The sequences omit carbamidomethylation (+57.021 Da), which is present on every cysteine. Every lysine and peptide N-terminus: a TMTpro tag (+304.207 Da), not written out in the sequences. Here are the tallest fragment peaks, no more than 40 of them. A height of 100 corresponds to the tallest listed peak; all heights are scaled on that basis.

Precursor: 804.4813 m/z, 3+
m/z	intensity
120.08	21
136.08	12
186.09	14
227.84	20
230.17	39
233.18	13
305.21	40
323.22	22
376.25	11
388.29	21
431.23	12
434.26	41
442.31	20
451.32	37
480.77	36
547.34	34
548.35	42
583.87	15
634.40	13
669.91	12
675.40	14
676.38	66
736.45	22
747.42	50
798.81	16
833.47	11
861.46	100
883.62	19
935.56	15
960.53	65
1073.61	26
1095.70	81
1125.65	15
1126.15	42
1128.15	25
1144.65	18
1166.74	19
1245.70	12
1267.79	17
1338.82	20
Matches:
  ELEANVLATAPDKK	secure
Modified residues: only the fixed ones
Formula: C89[13C]21H186N20[15N]6O32
Error: -1.3 ppm
Backbone bonds with an ion: 12 of 13
Source protein: Structural maintenance of chromosomes protein 4 (SMC4, Q9NTJ3)
Measured neutral mass: 2410.422 Da
Explained peaks:
120.08	21	unknown
136.08	12	unknown
186.09	14	internal AN
227.84	20	unknown
230.17	39	unknown
233.18	13	unknown
305.21	40	whole tag
323.22	22	unknown
376.25	11	unknown
388.29	21	unknown
431.23	12	unknown
434.26	41	b1
442.31	20	y2++
451.32	37	y1
480.77	36	unknown
547.34	34	b2
548.35	42	y4++
583.87	15	y5++
634.40	13	y6++
669.91	12	y7++
675.40	14	unknown
676.38	66	b3
736.45	22	unknown
747.42	50	b4
798.81	16	p-NH3+++
833.47	11	a5
861.46	100	b5
883.62	19	y2
935.56	15	unknown
960.53	65	b6
1073.61	26	b7
1095.70	81	y4
1125.65	15	unknown
1126.15	42	unknown
1128.15	25	unknown
1144.65	18	b8
1166.74	19	y5
1245.70	12	b9
1267.79	17	y6
1338.82	20	y7

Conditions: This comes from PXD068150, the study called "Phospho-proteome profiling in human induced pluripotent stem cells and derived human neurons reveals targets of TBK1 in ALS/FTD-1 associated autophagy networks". The sample material stems from Homo sapiens. The sample: method: TMTpro 18-plex, Orbitrap HCD MS2. Proteins were subjected to digestion with trypsin. Fragmentation | HCD.